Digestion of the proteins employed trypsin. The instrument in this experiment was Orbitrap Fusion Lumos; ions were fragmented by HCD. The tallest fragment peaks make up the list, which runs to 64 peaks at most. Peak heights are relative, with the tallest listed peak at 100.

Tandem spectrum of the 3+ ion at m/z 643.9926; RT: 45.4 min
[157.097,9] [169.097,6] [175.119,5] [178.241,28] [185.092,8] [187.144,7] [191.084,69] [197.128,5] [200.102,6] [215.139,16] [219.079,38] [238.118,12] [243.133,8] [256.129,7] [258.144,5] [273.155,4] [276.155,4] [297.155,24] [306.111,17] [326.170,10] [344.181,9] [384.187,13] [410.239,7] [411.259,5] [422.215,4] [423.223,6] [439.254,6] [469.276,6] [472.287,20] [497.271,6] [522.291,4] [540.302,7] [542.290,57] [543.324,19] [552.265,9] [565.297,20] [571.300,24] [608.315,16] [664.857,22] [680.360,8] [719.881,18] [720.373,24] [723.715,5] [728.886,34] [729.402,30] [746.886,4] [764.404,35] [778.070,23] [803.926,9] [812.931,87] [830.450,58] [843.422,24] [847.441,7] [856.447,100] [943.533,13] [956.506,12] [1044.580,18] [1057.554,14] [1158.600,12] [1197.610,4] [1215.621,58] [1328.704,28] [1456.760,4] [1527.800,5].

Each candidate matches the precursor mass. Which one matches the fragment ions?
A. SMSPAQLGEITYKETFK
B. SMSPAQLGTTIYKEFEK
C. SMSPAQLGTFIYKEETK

B, i.e. SMSPAQLGTTIYKEFEK. b and y ions matched to peaks: 13 for A, 21 for B and 14 for C.

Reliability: near certain, 99%
Identified fragments:
internal SP-28 157.097
internal PA 169.097
internal SP 185.092
internal TI-28 187.144
a2 191.084
internal TI-18 197.128
internal AQ 200.102
internal TI 215.139
b2 219.079
internal SPA-18 238.118
internal SPA 256.129
y2-18 258.144
y2 276.155
internal PAQ 297.155
b3 306.111
internal SPAQ 384.187
internal PAQL 410.239
y6^2 422.215
y3 423.223
y14^3 542.290
y4 552.265
y15^3 571.300
y10^2 608.315
y11^2 664.857
y5 680.360
y12-18^2 719.881
y12-17^2 720.373
y12^2 728.886
y13^2 764.404
y14-18^2 803.926
y14^2 812.931
y6 843.422
y15-18^2 847.441
y15^2 856.447
y7 956.506
y8 1057.554
y9 1158.600
y10-18 1197.610
y10 1215.621
y11 1328.704
y12 1456.760
y13 1527.800